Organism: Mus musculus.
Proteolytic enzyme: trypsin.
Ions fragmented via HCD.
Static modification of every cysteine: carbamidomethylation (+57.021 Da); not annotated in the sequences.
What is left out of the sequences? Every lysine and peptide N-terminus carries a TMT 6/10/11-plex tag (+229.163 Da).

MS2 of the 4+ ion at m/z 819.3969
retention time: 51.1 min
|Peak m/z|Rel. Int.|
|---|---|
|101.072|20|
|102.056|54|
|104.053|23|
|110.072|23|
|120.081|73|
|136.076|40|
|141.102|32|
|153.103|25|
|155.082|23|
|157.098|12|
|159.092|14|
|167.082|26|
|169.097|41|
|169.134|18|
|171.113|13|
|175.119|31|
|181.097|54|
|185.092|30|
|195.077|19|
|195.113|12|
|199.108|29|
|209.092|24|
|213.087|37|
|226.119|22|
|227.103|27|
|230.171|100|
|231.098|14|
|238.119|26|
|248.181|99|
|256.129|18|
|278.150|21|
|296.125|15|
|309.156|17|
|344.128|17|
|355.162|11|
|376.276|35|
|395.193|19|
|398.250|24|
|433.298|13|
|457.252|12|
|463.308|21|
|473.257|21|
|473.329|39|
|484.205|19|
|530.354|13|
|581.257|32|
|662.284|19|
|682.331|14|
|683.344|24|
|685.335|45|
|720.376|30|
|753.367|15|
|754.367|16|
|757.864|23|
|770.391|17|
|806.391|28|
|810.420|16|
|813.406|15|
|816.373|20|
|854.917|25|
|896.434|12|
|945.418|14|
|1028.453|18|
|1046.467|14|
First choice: GGEPDMETLILT[Phospho]PPPGTAGLDEEGEAGRR
Estimated probability: 90%
Molecular formula: C132[13C]4H222N36[15N]O52PS; Precursor error: +4.8 ppm; Explained intensity: 26%; Backbone bonds with an ion: 9 of 28; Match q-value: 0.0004; Source protein: Apical junction component 1 homolog (Ajm1, A2AJA9); Residues: 863-891; Observed mass: 3273.558 Da
Interpreted peaks: 230.171 intact tag, 102.056 E immonium, 685.335 b5, 175.119 y1, 806.391 y16++, 854.917 y17++, 104.053 M immonium, 757.864 y15++, 473.257 b3, 816.373 b6, 1028.453 b8-H2O, 1046.467 b8, 945.418 b7, 896.434 y18-H3PO4++